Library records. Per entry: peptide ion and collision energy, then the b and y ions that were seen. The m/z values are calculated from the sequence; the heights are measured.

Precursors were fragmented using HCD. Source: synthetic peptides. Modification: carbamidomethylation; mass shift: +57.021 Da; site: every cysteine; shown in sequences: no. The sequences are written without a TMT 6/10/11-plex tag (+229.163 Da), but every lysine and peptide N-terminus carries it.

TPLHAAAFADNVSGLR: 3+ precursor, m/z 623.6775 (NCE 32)
339.710;100(b4(2+)) 375.229;84(b5(2+)) 410.748;83(b6(2+)) 541.355;74(b3) 446.266;62(b7(2+)) 978.500;41(y9) 831.432;37(y8) 1049.537;36(y10)
1120.575;34(y11) 760.395;23(y7) 645.368;21(y6) 1191.612;21(y12) 519.800;11(b8(2+)) 432.257;10(y4) 612.832;8(b10(2+)) 175.119;7(y1)
678.414;7(b4) 331.218;5(b1) 555.319;5(b9(2+)) 669.854;5(b11(2+)) 531.325;4(y5) 345.224;3(y3) 664.839;3(y13(2+)) 749.451;3(b5)
820.488;3(b6) 891.525;3(b7) 719.388;1(b12(2+)) 769.907;1(y15(2+))

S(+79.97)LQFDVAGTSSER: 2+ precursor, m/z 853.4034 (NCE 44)
175.119;100(y1) 806.400;57(y8) 707.332;16(y7) 636.295;15(y6) 397.169;14(b1) 478.226;14(y4) 304.162;11(y2) 638.311;9(b3)
900.407;9(b5) 579.273;8(y5) 921.427;8(y9) 1068.496;8(y10) 1196.554;4(y11)

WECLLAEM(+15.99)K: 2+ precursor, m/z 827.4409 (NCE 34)
818.407;100(b4) 931.491;96(b5) 705.323;87(b3) 545.292;76(b2) 1002.528;71(b6) 416.250;59(b1) 1131.571;53(b7) 376.276;51(y1)
723.391;11(y4) 523.311;8(y2) 652.354;6(y3) 836.475;5(y5) 1109.590;4(y7) 1238.632;4(y8) 1278.606;3(b8) 949.559;2(y6)

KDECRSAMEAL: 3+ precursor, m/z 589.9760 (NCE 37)
351.731;100(b2(2+)) 783.394;96(b9(2+)) 132.102;91(y1) 203.139;49(y2) 718.873;38(b8(2+)) 416.252;24(b3(2+)) 653.353;24(b7(2+)) 818.913;20(b10(2+))
1066.466;20(y9) 294.218;16(b1(2+)) 496.268;13(b4(2+)) 574.318;13(b5(2+)) 937.423;13(y8) 702.455;11(b2) 617.834;4(b6(2+)) 831.498;4(b3)
1181.493;4(y10) 587.428;2(b1) 777.392;2(y7)

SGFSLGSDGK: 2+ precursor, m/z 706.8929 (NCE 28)
433.297;100(y2) 980.489;38(b8) 692.378;30(y5) 317.202;15(b1) 521.292;15(b3) 608.324;14(b4) 721.408;14(b5) 892.494;11(y7)
374.224;9(b2) 805.462;8(y6) 376.276;6(y1) 778.430;6(b6) 1096.584;6(y9) 548.324;5(y3) 635.356;5(y4) 865.462;3(b7)
1037.510;2(b9) 1039.562;2(y8)

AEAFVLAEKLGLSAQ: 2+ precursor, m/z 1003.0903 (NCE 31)
851.021;100(b12(2+)) 894.537;85(b13(2+)) 765.968;69(b10(2+)) 794.479;62(b11(2+)) 930.056;62(b14(2+)) 709.426;54(b9(2+)) 747.424;54(b5) 430.250;46(b2)
648.355;46(b4) 501.287;38(b3) 860.508;38(b6) 301.207;23(b1) 931.545;23(b7) 945.593;23(y7) 1145.673;23(y9) 1258.757;23(y10)
1060.588;15(b8) 1074.636;15(y8) 1357.825;15(y11) 1504.894;8(y12)

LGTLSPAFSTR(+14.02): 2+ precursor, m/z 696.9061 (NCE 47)
189.135;100(y1) 501.323;63(b3) 701.440;45(b5) 343.254;37(b1) 614.407;35(b4) 400.276;32(b2) 290.182;17(y2) 692.373;11(y6)
869.529;10(b7) 377.214;6(y3) 1050.558;6(y10) 779.405;5(y7) 524.283;4(y4) 595.320;3(y5) 892.489;3(y8) 798.492;2(b6)

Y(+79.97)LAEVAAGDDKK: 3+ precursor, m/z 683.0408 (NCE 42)
786.364;100(b4) 367.270;95(y2(2+)) 473.200;94(b1) 376.276;62(y1) 424.784;61(y3(2+)) 657.321;49(b3) 586.284;47(b2) 885.432;39(b5)
956.469;32(b6) 733.534;29(y2) 510.808;23(y5(2+)) 546.327;21(y6(2+)) 581.845;21(y7(2+)) 1162.683;19(y7) 731.419;18(y10(2+)) 1020.609;18(y5)
631.379;17(y8(2+)) 1091.646;16(y6) 1314.582;15(b10) 848.561;13(y3) 787.961;11(y11(2+)) 1027.506;10(b7) 695.901;9(y9(2+)) 482.297;8(y4(2+))

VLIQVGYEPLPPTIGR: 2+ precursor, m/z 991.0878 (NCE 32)
442.323;100(b2) 683.465;90(b4) 329.239;84(b1) 555.407;84(b3) 850.515;83(y8) 1199.642;78(y11) 640.378;73(y6) 782.534;63(b5)
1131.661;53(b8) 1426.769;45(y13) 1298.710;37(y12) 1341.798;36(b10) 1652.937;29(y15) 1539.853;27(y14) 839.555;24(b6) 1002.619;21(b7)
979.557;18(y9) 1142.620;15(y10) 175.119;12(y1) 232.140;12(y2) 543.325;10(y5) 1228.714;7(b9) 345.224;6(y3) 446.272;2(y4)
753.462;2(y7) 1636.951;1(b13) 1750.035;1(b14) 1807.057;1(b15)

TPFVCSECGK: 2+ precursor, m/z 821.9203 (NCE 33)
331.218;100(b1) 1312.623;57(y9) 969.433;27(y6) 593.328;21(y3) 656.815;21(y9(2+)) 809.402;20(y5) 433.297;14(y2) 575.339;13(b3)
674.407;13(b4) 1068.502;11(y7) 376.276;8(y1) 722.370;8(y4) 834.438;5(b5) 1050.513;5(b7) 1215.570;5(y8) 921.470;2(b6)
1210.543;2(b8) 485.220;1(y6(2+))

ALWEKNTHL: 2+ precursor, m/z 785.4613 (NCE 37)
729.413;100(b4) 301.207;92(b1) 414.291;76(b2) 719.914;67(b8(2+)) 651.385;50(b7(2+)) 600.861;45(b6(2+)) 269.161;43(y2) 1156.631;36(y7)
600.371;30(b3) 841.509;22(y5) 970.552;21(y6) 1200.714;14(b6) 543.839;13(b5(2+)) 1269.715;12(y8) 370.208;10(y3) 1086.671;7(b5)
484.251;6(y4) 635.361;5(y8(2+))

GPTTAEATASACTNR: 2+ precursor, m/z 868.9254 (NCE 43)
287.192;100(b1) 175.119;80(y1) 786.419;72(b6) 657.377;53(b5) 857.457;51(b7) 586.340;48(b4) 951.431;43(y9) 958.504;32(b8)
485.292;28(b3) 779.346;22(y7) 1151.511;21(y11) 708.309;19(y6) 289.162;18(y2) 390.210;18(y3) 621.277;16(y5) 1116.573;14(b10)
550.240;13(y4) 880.394;12(y8) 1252.559;12(y12) 1029.541;11(b9) 384.244;9(b2) 1450.659;9(y14)

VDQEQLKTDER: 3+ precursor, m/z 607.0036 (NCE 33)
758.425;100(b9(2+)) 304.162;95(y2) 444.266;16(b2) 688.373;14(y9(2+)) 175.119;12(y1) 822.946;9(b10(2+)) 650.387;7(b7(2+)) 559.822;5(y7(2+))
701.367;5(b4) 329.239;4(b1) 745.886;4(y10(2+)) 572.324;3(b3) 700.911;2(b8(2+)) 829.425;2(b5) 520.236;1(y4) 624.343;1(y8(2+))